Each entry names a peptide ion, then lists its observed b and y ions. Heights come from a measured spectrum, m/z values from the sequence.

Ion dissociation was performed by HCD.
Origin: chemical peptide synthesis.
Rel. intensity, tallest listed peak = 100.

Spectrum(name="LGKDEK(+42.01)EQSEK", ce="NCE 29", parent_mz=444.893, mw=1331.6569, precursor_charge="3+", mzs=[147.1128, 171.1128, 276.1554, 357.1951, 363.1874, 395.7007, 414.2347, 421.7163, 491.2460, 543.2773, 581.7830, 610.2937, 620.2886, 713.3828, 790.3941, 842.4254, 919.4367, 1034.4636], intensities=[8, 2, 2, 3, 10, 1, 3, 1, 8, 3, 9, 100, 13, 3, 4, 1, 3, 12], ann=["y1+", "b2+", "y2+", "b6++", "y3+", "y6++", "b4+", "b7++", "y4+", "b5+", "y9++", "y10++", "y5+", "b6+", "y6+", "b7+", "y7+", "y8+"])

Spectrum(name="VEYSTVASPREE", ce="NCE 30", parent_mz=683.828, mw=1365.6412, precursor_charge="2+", mzs=[148.0604, 229.1183, 392.1816, 433.2041, 479.2137, 530.2569, 580.2613, 617.2889, 688.3260, 787.3945, 888.4421, 975.4742, 1138.5375, 1267.5801], intensities=[8, 68, 11, 4, 4, 31, 4, 49, 100, 43, 31, 43, 44, 5], ann=["y1+", "b2+", "b3+", "y3+", "b4+", "y4+", "b5+", "y5+", "y6+", "y7+", "y8+", "y9+", "y10+", "y11+"])

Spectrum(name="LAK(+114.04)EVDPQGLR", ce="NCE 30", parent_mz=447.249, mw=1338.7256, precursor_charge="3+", mzs=[175.1190, 185.1284, 278.6581, 285.6715, 288.2030, 345.2245, 385.7058, 427.2664, 473.2831, 556.3090, 570.3358, 578.3094, 613.8280, 655.3774, 685.3628, 770.4043, 784.4312, 913.4738], intensities=[11, 11, 1, 57, 3, 46, 3, 12, 33, 10, 100, 6, 2, 6, 9, 11, 8, 8], ann=["y1+", "b2+", "b4++", "y5++", "y2+", "y3+", "b6++", "b3+", "y4+", "b4+", "y5+", "y9++", "y10++", "b5+", "y6+", "b6+", "y7+", "y8+"])

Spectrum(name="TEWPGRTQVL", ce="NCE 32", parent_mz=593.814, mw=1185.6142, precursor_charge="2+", mzs=[132.1019, 231.0975, 231.1703, 385.7296, 417.1768, 478.7693, 673.3992, 727.3522, 770.4519, 956.5312, 1055.5269], intensities=[3, 19, 2, 8, 3, 2, 7, 1, 100, 21, 1], ann=["y1+", "b2+", "y2+", "y7++", "b3+", "y8++", "y6+", "b6+", "y7+", "y8+", "b9+"])

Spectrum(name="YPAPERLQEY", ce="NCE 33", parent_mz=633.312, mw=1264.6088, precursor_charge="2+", mzs=[182.0812, 261.1234, 332.1605, 467.7351, 478.2534, 503.2536, 542.7747, 551.7800, 708.3675, 714.3569, 837.4101, 934.4629, 955.4996, 1005.5000, 1084.5422, 1102.5527], intensities=[7, 29, 10, 26, 2, 3, 3, 18, 5, 1, 5, 100, 4, 53, 2, 17], ann=["y1+", "b2+", "b3+", "y7++", "b8++", "y8++", "b9++", "y9++", "y5+", "b6+", "y6+", "y7+", "b8+", "y8+", "b9+", "y9+"])

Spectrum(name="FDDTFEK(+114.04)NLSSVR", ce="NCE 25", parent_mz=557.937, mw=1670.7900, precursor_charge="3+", mzs=[175.1190, 224.6293, 263.1026, 274.1874, 281.1714, 338.1928, 361.2194, 378.1296, 448.2514, 459.2618, 479.1772, 499.2167, 523.7831, 556.2382, 561.3355, 597.3173, 612.7802, 626.2457, 647.8411, 656.2962, 675.3784, 705.3546, 755.2883, 762.8681, 917.5163, 997.4261, 1046.5588, 1111.4691], intensities=[7, 1, 28, 3, 3, 1, 19, 11, 100, 16, 10, 4, 8, 5, 27, 20, 6, 5, 16, 2, 27, 44, 7, 33, 6, 4, 5, 7], ann=["y1+", "y4++", "b2+", "y2+", "y5++", "y6++", "y3+", "b3+", "y4+", "y7++", "b4+", "b7++", "y8++", "b8++", "y5+", "y9++", "b9++", "b5+", "y10++", "b10++", "y6+", "y11++", "b6+", "y12++", "y7+", "b7+", "y8+", "b8+"])

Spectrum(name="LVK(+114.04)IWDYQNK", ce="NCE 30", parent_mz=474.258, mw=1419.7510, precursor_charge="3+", mzs=[131.0815, 147.1128, 213.1598, 228.1525, 261.1557, 276.6425, 389.2143, 455.2976, 552.2776, 568.3817, 604.8066, 654.3408, 667.3046, 853.3839, 966.4680], intensities=[8, 29, 31, 9, 76, 6, 20, 37, 70, 21, 16, 20, 100, 70, 23], ann=["y2++", "y1+", "b2+", "b3++", "y2+", "y4++", "y3+", "b3+", "y4+", "b4+", "y8++", "y9++", "y5+", "y6+", "y7+"])

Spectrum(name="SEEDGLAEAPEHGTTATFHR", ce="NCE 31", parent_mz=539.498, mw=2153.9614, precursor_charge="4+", mzs=[175.1190, 217.0819, 230.1268, 280.6506, 312.1779, 316.1692, 346.1245, 366.6930, 418.5389, 442.2180, 445.7276, 459.2463, 461.1514, 485.2321, 508.9112, 514.2570, 518.1729, 560.2939, 578.7783, 627.3047, 631.2570, 631.3311, 662.8233, 702.2941, 727.3445, 732.3787, 762.8631, 819.4052, 831.3367, 833.4265, 847.9159, 890.4479, 905.4294, 1027.5068, 1156.5494, 1253.6022], intensities=[13, 70, 3, 6, 8, 3, 9, 1, 12, 10, 3, 14, 4, 1, 6, 43, 7, 15, 6, 100, 5, 7, 86, 4, 43, 8, 83, 4, 2, 6, 10, 25, 3, 6, 3, 4], ann=["y1+", "b2+", "y3++", "y4++", "y2+", "y5++", "b3+", "y6++", "y11+++", "y12+++", "y8++", "y3+", "b4+", "y13+++", "y14+++", "y9++", "b5+", "y4+", "y10++", "y11++", "b6+", "y5+", "y12++", "b7+", "y13++", "y6+", "y14++", "y15++", "b8+", "y7+", "y16++", "y8+", "y17++", "y9+", "y10+", "y11+"])

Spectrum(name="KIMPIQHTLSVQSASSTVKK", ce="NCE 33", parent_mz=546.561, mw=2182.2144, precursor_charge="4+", mzs=[147.1128, 159.1128, 217.1342, 242.1863, 275.2078, 325.1976, 360.7162, 373.2268, 374.2762, 404.2322, 424.7442, 468.2614, 475.2680, 475.3239, 491.6071, 531.8101, 561.3117, 562.3559, 575.3260, 583.3636, 604.3389, 624.8603, 649.3879, 688.8896, 720.4250, 732.4056, 736.9070, 807.4570, 906.0047, 935.5156], intensities=[85, 7, 19, 15, 70, 19, 7, 15, 15, 15, 11, 11, 11, 22, 7, 30, 11, 41, 78, 11, 15, 30, 100, 37, 52, 7, 11, 74, 7, 11], ann=["y1+", "y4+++", "y6+++", "b2+", "y2+", "y6++", "y7++", "b3+", "y3+", "y8++", "b7++", "y9++", "b8++", "y4+", "y14+++", "b9++", "y11++", "y5+", "b10++", "b5+", "y17+++", "b11++", "y6+", "b12++", "y7+", "b13++", "y14++", "y8+", "y17++", "y9+"])

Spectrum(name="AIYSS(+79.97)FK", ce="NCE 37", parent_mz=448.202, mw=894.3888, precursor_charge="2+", mzs=[147.1128, 185.1284, 294.1812, 711.2750], intensities=[88, 31, 100, 8], ann=["y1+", "b2+", "y2+", "y5+"])

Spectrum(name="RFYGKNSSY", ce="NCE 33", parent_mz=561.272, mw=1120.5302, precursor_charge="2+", mzs=[182.0812, 269.1132, 304.1768, 326.6819, 356.1452, 383.7034, 427.2194, 467.2401, 470.1881, 470.7354, 524.2616, 652.3566, 655.3046, 766.3995, 818.3679, 853.4315, 940.4636, 965.4363], intensities=[62, 48, 13, 5, 8, 42, 66, 39, 4, 40, 62, 100, 7, 55, 7, 26, 8, 5], ann=["y1+", "y2+", "b2+", "b5++", "y3+", "b6++", "b7++", "b3+", "y4+", "b8++", "b4+", "b5+", "y6+", "b6+", "y7+", "b7+", "b8+", "y8+"])

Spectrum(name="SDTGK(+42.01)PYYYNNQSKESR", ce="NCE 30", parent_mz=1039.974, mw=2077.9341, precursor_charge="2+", mzs=[175.1190, 262.1510, 304.1139, 361.1354, 391.1936, 519.2885, 531.2409, 606.3206, 628.2937, 644.7994, 726.3311, 734.3792, 774.8575, 791.3570, 848.4221, 859.9103, 888.4210, 938.9448, 962.4650, 1125.5283, 1288.5917, 1451.6550, 1548.7078], intensities=[3, 19, 10, 3, 11, 6, 34, 10, 2, 5, 2, 3, 67, 3, 7, 8, 7, 11, 23, 34, 25, 7, 100], ann=["y1+", "y2+", "b3+", "b4+", "y3+", "y4+", "b5+", "y5+", "b6+", "y10++", "y11++", "y6+", "y12++", "b7+", "y7+", "y13++", "y14++", "y15++", "y8+", "y9+", "y10+", "y11+", "y12+"])

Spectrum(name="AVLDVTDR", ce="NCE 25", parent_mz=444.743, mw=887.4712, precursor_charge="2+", mzs=[171.1128, 175.1190, 284.1969, 290.1459, 359.6901, 391.1936, 399.2238, 409.2243, 490.2620, 605.2889, 718.3730, 817.4414], intensities=[42, 4, 4, 1, 13, 12, 4, 1, 25, 51, 100, 1], ann=["b2+", "y1+", "b3+", "y2+", "y6++", "y3+", "b4+", "y7++", "y4+", "y5+", "y6+", "y7+"])

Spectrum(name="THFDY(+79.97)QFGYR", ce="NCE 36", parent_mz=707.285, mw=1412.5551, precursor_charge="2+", mzs=[175.1190, 239.1139, 338.1823, 386.1823, 395.2037, 501.2092, 542.2722, 656.7610, 670.3307, 744.2389, 872.2975, 913.3604, 1028.3873, 1175.4558], intensities=[22, 100, 7, 15, 16, 3, 13, 19, 8, 2, 2, 40, 44, 96], ann=["y1+", "b2+", "y2+", "b3+", "y3+", "b4+", "y4+", "y9++", "y5+", "b5+", "b6+", "y6+", "y7+", "y8+"])